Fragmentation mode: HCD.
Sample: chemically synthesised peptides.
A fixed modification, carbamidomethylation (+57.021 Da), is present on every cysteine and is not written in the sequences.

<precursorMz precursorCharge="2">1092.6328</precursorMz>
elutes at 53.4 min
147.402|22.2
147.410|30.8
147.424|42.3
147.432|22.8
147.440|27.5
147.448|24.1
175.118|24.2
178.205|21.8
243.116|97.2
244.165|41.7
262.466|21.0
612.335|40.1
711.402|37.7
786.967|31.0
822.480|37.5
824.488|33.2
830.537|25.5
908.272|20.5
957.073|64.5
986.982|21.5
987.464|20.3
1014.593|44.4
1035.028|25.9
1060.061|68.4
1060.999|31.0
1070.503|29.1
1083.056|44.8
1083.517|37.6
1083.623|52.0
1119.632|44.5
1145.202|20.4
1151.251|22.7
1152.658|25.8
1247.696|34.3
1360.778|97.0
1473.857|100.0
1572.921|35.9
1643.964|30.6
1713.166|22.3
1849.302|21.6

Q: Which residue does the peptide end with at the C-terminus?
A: R (arginine).

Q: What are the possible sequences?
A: GVDLGVAVILQSSDKTVLLTR [firm, 99%]

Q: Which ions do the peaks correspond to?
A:
- y(1), 175.118
- b(7), 612.335
- b(8), 711.402
- y(14)++, 786.967
- y(15)++, 822.480
- b(9), 824.488
- y(7), 830.537
- y(18)++, 957.073
- y(19)++, 1014.593
- prec-H2O++, 1083.623
- y(10), 1119.632
- b(12), 1152.658
- y(11), 1247.696
- y(12), 1360.778
- y(13), 1473.857
- y(14), 1572.921
- y(15), 1643.964

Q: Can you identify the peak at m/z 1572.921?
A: m/z 1572.921: y(14), the last 14 residues (VILQSSDKTVLLTR), charge 1+.

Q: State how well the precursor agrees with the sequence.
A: Theoretical m/z 1092.6335; mass error -0.7 ppm.